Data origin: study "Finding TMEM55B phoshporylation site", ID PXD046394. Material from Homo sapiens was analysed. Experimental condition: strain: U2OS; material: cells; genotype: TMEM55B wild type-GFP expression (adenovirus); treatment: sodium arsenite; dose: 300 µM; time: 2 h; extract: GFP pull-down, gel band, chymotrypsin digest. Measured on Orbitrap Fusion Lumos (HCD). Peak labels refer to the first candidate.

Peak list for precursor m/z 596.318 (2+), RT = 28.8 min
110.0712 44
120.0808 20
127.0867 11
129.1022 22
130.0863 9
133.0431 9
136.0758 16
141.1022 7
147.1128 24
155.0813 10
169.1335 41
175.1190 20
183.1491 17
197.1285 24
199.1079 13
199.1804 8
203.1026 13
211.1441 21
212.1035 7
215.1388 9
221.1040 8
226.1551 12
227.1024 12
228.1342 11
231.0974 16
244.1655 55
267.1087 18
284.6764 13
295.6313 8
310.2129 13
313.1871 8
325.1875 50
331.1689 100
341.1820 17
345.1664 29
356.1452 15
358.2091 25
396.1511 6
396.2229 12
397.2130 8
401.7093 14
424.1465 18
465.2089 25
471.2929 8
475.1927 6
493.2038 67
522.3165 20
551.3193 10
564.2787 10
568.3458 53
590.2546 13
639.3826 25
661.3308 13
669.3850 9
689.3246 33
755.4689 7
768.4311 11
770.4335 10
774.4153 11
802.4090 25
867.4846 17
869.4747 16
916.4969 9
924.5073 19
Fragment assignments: 110.0712 = imm. H | 120.0808 = imm. F | 175.1190 = y1 | 522.3165 = y4 | 669.3850 = y5 | 770.4335 = y6 | 867.4846 = y7 | 924.5073 = y8
Leading candidate: (ac)-AGPGPTFPLHR (0.90)
Chemical formula: C55H82N16O14; Monoisotopic mass: 1190.6196 Da; Explained intensity: 13%; Bonds covered: 6 of 10; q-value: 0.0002; Organism: Homo sapiens; Observed mass: 1190.621 Da; Residues the ladder does not order: A1-P3, P8-H10